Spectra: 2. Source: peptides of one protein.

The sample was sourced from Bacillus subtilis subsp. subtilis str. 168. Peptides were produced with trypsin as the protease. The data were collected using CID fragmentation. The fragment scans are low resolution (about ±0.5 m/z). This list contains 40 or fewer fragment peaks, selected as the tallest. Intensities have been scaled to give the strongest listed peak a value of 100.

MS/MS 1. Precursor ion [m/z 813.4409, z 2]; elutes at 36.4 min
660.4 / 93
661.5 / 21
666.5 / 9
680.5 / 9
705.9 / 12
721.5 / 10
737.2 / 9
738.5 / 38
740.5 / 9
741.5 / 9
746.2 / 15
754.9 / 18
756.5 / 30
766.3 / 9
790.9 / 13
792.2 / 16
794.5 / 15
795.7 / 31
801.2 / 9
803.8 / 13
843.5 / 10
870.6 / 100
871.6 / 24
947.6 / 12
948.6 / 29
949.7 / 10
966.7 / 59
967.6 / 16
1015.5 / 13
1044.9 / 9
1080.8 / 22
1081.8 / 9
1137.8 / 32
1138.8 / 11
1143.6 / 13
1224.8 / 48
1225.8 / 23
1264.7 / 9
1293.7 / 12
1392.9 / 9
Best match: SGASVSGPIPLPTEKSV (almost certain)
Peaks accounted for:
660.4 / 93 = y6
661.5 / 21 = y6 13C
666.5 / 9 = ?
680.5 / 9 = ?
705.9 / 12 = ?
721.5 / 10 = ?
737.2 / 9 = ?
738.5 / 38 = b9-H2O
740.5 / 9 = ?
741.5 / 9 = y15 2+
746.2 / 15 = ?
754.9 / 18 = ?
756.5 / 30 = b9
766.3 / 9 = ?
790.9 / 13 = ?
792.2 / 16 = ?
794.5 / 15 = ?
795.7 / 31 = ?
801.2 / 9 = ?
803.8 / 13 = ?
843.5 / 10 = ?
870.6 / 100 = y8
871.6 / 24 = y8 13C
947.6 / 12 = ?
948.6 / 29 = b11-H2O
949.7 / 10 = b11-H2O 13C
966.7 / 59 = b11
967.6 / 16 = b11 13C
1015.5 / 13 = ?
1044.9 / 9 = ?
1080.8 / 22 = y10
1081.8 / 9 = y10 13C
1137.8 / 32 = y11
1138.8 / 11 = y11 13C
1143.6 / 13 = ?
1224.8 / 48 = y12
1225.8 / 23 = y12 13C
1264.7 / 9 = ?
1293.7 / 12 = b14
1392.9 / 9 = y14-H2O

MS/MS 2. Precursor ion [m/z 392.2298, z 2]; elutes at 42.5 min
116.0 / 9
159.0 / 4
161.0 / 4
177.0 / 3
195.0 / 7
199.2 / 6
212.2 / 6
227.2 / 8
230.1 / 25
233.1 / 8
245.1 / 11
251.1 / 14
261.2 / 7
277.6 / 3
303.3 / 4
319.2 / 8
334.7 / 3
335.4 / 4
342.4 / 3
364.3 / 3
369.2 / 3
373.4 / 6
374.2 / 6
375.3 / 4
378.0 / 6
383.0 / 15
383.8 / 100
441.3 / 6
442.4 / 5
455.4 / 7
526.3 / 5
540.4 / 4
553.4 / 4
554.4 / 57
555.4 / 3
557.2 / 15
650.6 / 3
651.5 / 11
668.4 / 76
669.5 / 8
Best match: LIDIVNP (almost certain)
Peaks accounted for:
116.0 / 9 = y1
159.0 / 4 = ?
161.0 / 4 = ?
177.0 / 3 = ?
195.0 / 7 = ?
199.2 / 6 = a2
212.2 / 6 = y2-H2O
227.2 / 8 = b2
230.1 / 25 = y2
233.1 / 8 = ?
245.1 / 11 = ?
251.1 / 14 = ?
261.2 / 7 = ?
277.6 / 3 = ?
303.3 / 4 = ?
319.2 / 8 = ?
334.7 / 3 = ?
335.4 / 4 = ?
342.4 / 3 = ?
364.3 / 3 = ?
369.2 / 3 = ?
373.4 / 6 = ?
374.2 / 6 = ?
375.3 / 4 = ?
378.0 / 6 = ?
383.0 / 15 = ?
383.8 / 100 = ?
441.3 / 6 = ?
442.4 / 5 = ?
455.4 / 7 = b4
526.3 / 5 = ?
540.4 / 4 = ?
553.4 / 4 = ?
554.4 / 57 = b5
555.4 / 3 = b5 13C
557.2 / 15 = y5
650.6 / 3 = ?
651.5 / 11 = b6-NH3
668.4 / 76 = b6
669.5 / 8 = b6 13C

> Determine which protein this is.
Small ribosomal subunit protein uS10 (rpsJ, P21471).

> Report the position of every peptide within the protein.
SGASVSGPIPLPTEKSV (32-48), LIDIVNP (73-79).

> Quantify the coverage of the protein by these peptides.
The protein has 102 residues and they cover 24 of them (24%).